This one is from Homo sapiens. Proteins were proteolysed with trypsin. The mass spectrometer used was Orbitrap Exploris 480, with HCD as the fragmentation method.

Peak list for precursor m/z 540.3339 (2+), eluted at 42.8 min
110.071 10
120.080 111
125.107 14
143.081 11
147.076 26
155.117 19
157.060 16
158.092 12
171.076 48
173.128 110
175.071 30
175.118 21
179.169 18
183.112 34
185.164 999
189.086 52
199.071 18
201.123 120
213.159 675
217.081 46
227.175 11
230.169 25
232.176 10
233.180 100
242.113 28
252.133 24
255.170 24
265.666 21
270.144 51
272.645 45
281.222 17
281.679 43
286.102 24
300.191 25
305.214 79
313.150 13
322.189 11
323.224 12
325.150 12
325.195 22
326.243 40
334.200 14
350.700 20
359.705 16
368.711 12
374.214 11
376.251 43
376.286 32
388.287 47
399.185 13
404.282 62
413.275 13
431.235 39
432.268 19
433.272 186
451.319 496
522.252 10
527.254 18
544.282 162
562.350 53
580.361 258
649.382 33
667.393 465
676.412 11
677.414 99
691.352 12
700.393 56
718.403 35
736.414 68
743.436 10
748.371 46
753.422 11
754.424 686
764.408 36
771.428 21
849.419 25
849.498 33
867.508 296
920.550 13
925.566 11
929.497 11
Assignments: 185.164: a2 | 754.424: y4 | 213.159: b2 | 451.319: y1 | 667.393: y3 | 867.508: y5 | 580.361: y2 | 201.123: int(LS) | 173.128: int(LS-CO) | 305.214: whole tag | 736.414: y4-H2O | 562.350: y2-H2O | 189.086: int(SE-CO) | 217.081: int(SE) | 326.243: b3 | 183.112: int(LS-H2O) | 849.498: y5-H2O | 649.382: y3-H2O | 175.071: int(SS) | 147.076: int(SS-CO) | 300.191: int(VLS) | 199.071: int(SE-H2O) | 157.060: int(SS-H2O) | 413.275: b4 | 368.711: y4-H2O^2
Proposed peptides:
1. LVLSSEK(+304.21) - confident
Elemental formula: C42[13C]7H87N9[15N]2O15
Calculated mass: 1078.6559 Da
Bonds covered: 5 of 6
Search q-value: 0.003
Precursor neutral mass: 1078.653 Da